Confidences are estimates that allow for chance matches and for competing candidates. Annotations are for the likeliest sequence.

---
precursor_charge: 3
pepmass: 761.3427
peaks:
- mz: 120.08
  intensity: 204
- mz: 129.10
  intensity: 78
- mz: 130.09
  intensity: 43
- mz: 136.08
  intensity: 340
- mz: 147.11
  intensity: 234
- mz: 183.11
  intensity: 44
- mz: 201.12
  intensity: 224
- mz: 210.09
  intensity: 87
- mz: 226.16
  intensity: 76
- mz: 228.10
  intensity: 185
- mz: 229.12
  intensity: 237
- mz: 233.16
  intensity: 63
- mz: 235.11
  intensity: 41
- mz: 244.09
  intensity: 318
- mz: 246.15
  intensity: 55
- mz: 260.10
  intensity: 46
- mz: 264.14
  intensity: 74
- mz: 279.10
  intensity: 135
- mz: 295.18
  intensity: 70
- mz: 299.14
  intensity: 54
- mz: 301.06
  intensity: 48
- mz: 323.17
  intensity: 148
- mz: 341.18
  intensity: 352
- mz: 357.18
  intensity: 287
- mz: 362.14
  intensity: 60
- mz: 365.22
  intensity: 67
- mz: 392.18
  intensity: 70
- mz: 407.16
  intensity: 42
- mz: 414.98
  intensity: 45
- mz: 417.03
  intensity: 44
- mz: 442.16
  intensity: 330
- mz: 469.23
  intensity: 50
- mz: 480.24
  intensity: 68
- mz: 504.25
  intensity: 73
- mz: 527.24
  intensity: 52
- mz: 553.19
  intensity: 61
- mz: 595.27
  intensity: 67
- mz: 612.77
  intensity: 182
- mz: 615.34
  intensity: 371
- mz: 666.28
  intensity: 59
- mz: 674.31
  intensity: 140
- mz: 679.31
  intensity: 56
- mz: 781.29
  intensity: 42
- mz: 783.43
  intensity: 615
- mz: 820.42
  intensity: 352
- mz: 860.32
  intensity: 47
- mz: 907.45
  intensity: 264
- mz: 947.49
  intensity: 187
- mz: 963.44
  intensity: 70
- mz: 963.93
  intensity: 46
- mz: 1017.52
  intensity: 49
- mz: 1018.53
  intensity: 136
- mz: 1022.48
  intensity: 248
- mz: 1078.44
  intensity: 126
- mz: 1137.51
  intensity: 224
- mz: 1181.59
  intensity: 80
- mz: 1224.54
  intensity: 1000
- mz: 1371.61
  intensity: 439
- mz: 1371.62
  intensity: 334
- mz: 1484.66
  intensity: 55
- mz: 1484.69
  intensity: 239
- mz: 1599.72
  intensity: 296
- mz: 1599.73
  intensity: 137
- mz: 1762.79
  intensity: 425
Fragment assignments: {"120.08": "Imm-F", "129.10": "y1-H2O", "130.09": "y1-NH3", "136.08": "Imm-Y", "147.11": "y1", "183.11": "y3 2+", "201.12": "a2", "226.16": "int PK", "229.12": "b2", "235.11": "int FS", "244.09": "int DQ", "279.10": "int YD", "341.18": "int PKN(deam)", "357.18": "b3", "365.22": "y3", "392.18": "int YDL", "407.16": "int DQY", "442.16": "int YYD", "480.24": "y4", "595.27": "y5", "612.77": "y11 2+", "666.28": "b5-NH3", "674.31": "int PKN(deam)DAF", "820.42": "y7", "907.45": "y8", "1022.48": "y9", "1137.51": "y10", "1224.54": "y11", "1371.61": "y12", "1484.69": "y13", "1599.72": "y14", "1762.79": "y15"}
Peptide call: IDQYYDLFSDDSPKN(deam)DAFK
ID confidence: high, 99%
Alternatives: none
Mods: deamidation on N15
Formula: C103H144N22O37
Monoisotopic mass: 2281.0063 Da
Precursor mass error: -0.0 ppm
Matched intensity: 67%
Bonds covered: 15 of 18
Protein: Alpha-2-macroglobulin receptor-associated protein (LOC113496681, A0A7E5VTW7)
Protein's organism: Trichoplusia ni
Observed mass: 2281.006 Da

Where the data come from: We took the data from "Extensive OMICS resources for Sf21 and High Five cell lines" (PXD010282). The study covers Spodoptera frugiperda and Trichoplusia ni. Conditions of this sample: strain: High Five; material: cells; extract: tryptic peptides, high pH reversed-phase prefractionated; method: MaxQuant Andromeda peak list, HCD FTMS. Digestion protease: trypsin. Fragment m/z values are singly charged equivalents where a charge could be assigned, and as recorded otherwise.